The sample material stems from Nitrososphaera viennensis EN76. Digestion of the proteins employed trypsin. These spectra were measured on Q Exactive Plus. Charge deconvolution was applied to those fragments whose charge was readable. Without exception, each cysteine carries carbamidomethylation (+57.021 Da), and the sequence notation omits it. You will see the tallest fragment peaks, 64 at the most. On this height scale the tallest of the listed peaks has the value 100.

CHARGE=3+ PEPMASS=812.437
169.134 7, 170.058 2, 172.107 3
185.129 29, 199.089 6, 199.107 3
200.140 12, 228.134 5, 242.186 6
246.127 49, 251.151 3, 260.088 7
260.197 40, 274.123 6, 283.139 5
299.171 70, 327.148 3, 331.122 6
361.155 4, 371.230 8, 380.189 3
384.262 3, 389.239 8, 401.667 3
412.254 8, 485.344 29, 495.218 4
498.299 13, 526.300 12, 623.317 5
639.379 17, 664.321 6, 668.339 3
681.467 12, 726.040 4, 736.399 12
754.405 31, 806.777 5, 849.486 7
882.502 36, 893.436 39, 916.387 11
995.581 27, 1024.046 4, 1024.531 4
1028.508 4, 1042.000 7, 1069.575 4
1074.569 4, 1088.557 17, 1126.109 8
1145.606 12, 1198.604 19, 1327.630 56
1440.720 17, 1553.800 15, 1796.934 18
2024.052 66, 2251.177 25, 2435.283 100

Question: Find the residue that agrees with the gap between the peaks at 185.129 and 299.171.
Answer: Observed difference: 114.042. Matching residue: asparagine (N). Residue mass: 114.043.

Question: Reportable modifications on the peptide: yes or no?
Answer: Modifications to report: none.

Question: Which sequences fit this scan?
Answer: ALNLPTRGEMDEILKDIHELK
Reliability: very high, 99%
Alternative assignments: n/a

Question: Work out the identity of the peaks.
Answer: 260.197 = y(2), 389.239 = y(3), 526.300 = y(4), 639.379 = y(5), 754.405 = y(6), 882.502 = y(7), 995.581 = y(8), 498.299 = y(8)²⁺, 2024.052 = y(17), 2251.177 = y(19), 185.129 = b(2), 299.171 = b(3), 412.254 = b(4), 1198.604 = b(11), 1327.630 = b(12), 664.321 = b(12)²⁺, 1440.720 = b(13), 1553.800 = b(14), 1796.934 = b(16), 1024.046 = b(18)²⁺, 1088.557 = b(19)²⁺, 242.186 = y(2)-H2O, 371.230 = y(3)-H2O, 736.399 = y(6)-H2O, 384.262 = a(4), 2435.283 = precursor, 199.107 = PT internal, 200.140 = LN-CO internal, 228.134 = LN internal, 251.151 = IH internal, 495.218 = DIHE internal

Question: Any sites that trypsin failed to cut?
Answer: The number of missed sites is 2: after R7 and K15.

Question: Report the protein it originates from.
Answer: Poly(3-hydroxyalkanoate) polymerase subunit PhaE (phaE, A0A060HLN6), residues 236 to 256.